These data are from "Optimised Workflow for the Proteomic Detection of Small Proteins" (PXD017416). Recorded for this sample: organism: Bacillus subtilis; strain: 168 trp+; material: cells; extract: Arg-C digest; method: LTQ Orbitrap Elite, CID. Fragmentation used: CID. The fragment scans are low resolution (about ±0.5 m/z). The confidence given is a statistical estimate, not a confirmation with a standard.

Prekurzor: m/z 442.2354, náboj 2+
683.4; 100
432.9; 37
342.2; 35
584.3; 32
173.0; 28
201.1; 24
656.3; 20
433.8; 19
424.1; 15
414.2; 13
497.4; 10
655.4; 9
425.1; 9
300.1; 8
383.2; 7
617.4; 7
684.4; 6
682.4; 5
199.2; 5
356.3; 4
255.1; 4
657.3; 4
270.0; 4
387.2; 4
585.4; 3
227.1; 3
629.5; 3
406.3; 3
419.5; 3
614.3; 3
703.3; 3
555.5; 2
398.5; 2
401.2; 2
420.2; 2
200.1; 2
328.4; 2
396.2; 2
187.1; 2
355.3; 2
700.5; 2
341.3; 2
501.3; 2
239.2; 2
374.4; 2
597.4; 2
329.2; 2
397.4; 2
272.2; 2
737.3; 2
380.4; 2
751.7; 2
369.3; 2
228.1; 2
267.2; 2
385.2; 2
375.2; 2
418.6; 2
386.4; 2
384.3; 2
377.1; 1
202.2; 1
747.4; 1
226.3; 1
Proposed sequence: SIVSNIHN
Posterior probability: 99%
Modifications: none
Formula: C37H62N12O13
Calculated monoisotopic mass: 882.4559 Da
Precursor mass error: +0.4 ppm
Matched intensity: 62%
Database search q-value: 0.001
Observed mass: 882.456 Da
Termini: one end was not made by the enzyme
Peak identities: 173.0: a2, 201.1: b2, 270.0: y2, 300.1: b3, 342.2: y6(2+), 383.2: y3, 384.3: y3+i, 387.2: b4, 432.9: parent-H2O(2+), 497.4: y4, 584.3: y5, 585.4: y5+i, 614.3: b6, 683.4: y6, 684.4: y6+i